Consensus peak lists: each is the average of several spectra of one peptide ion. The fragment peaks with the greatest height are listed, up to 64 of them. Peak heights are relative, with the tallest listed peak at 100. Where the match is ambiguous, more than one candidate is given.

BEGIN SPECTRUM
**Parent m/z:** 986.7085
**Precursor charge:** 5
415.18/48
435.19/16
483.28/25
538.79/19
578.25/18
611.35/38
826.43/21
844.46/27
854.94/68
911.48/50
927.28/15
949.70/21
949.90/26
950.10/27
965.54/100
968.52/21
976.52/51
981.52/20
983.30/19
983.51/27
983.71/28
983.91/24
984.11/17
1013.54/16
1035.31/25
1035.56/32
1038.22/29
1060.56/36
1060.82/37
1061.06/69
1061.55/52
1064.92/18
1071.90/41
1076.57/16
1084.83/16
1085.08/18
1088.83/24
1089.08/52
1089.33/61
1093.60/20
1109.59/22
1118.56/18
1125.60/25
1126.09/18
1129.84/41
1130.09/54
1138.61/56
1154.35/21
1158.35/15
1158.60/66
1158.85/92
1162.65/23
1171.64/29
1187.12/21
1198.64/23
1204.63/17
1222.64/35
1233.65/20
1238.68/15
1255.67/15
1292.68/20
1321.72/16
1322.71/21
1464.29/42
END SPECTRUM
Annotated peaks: 611.35 is y6; 965.54 is y9 +PEK; 483.28 is y9++; 1093.60 is y10 +Q; 1222.64 is y11 +E; 1321.72 is y12 +V; 826.43 is y16++; 854.94 is y17++ +G; 911.48 is y18++ +L; 1061.06 is y21++ +GEI; 1198.64 is y23++ +FK; 415.18 is b4; 578.25 is b5 +Y; 1076.57 is y10-NH3; 538.79 is y10-NH3++; 983.30 is precursor-NH3^5; 983.51 is precursor-NH3^5 isotope; 983.71 is precursor-NH3^5 2nd isotope; 983.91 is precursor-NH3^5 3rd isotope; 1061.55 is y21++ isotope; 1322.71 is y12 isotope
Candidate: ADIDYNTSEAHTTYGVIGVKVWIFKGEILGGMAAVEQPEKPAAQPK - 0.90
Calculated monoisotopic mass: 4928.5059 Da; Intensity explained: 37%; Cleavages seen: 12 of 45; Source protein: Small ribosomal subunit protein uS3 (rpsC, P0A7V3); Residues: 180-225; Species: Escherichia coli; Residues whose order the peaks leave open: A1-D4, N6-I23, F24-K25, G26-I28, G31-A34, P38-K40, P41-K46

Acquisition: The sample comes from Escherichia coli. Dissociation method: HCD.